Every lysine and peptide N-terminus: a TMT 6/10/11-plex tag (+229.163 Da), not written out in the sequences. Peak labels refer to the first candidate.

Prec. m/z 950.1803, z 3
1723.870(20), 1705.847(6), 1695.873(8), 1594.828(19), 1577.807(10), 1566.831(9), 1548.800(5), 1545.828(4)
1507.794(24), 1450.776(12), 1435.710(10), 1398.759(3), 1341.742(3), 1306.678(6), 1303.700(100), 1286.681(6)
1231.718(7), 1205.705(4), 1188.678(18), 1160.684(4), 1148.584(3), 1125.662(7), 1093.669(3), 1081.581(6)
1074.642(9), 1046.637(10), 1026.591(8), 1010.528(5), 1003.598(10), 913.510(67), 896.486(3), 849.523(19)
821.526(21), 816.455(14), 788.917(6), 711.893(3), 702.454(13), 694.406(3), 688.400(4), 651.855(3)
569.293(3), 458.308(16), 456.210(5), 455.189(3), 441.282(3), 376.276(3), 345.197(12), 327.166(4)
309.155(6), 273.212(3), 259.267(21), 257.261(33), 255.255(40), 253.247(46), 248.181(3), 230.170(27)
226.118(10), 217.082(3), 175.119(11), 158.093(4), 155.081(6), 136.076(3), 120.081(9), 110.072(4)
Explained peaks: 1303.700 (b8), 913.510 (y9), 230.170 (cleaved tag), 1507.794 (b10), 821.526 (a3), 1723.870 (b12), 1594.828 (b11), 849.523 (b3), 1188.678 (b7), 458.308 (y4), 816.455 (y8), 702.454 (b2), 1450.776 (b9), 345.197 (b1), 175.119 (y1), 1577.807 (b11-NH3), 1046.637 (a6), 1003.598 (b5), 226.118 (internal PGA), 120.081 (imm F), 1074.642 (b6), 1566.831 (a11), 1026.591 (y10), 1695.873 (a12), 1125.662 (y11), 155.081 (internal PG), 1286.681 (b8-NH3), 788.917 (b11-H2O 2+), 1705.847 (b12-H2O), 456.210 (internal PGATE), 158.093 (y1-NH3), 1545.828 (y15), 688.400 (y6), 327.166 (internal PGAT), 1160.684 (a7), 896.486 (y9-NH3), 455.189 (internal PGAND), 441.282 (y4-NH3), 1398.759 (y14), 217.082 (internal SE), 1341.742 (y13), 569.293 (internal PGATEL)
Ranked matches:
1) DKFPGANDFGSEVIPGATELGLR, 99%
Calculated mass: 2847.5173 Da
Precursor error: +0.6 ppm
Intensity explained: 71%
Cleavages seen: 17 of 22
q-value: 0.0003
Neutral mass: 2847.519 Da
Residues whose order the peaks leave open: P4-G5, G16-A17, T18-E19, L20-L22

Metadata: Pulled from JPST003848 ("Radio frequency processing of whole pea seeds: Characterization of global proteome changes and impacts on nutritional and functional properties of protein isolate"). The sample analysed here came from Lathyrus oleraceus subsp. oleraceus. Recorded for this sample: material: seed protein isolate. The protease here was trypsin. Mass spectrometer used: Q Exactive.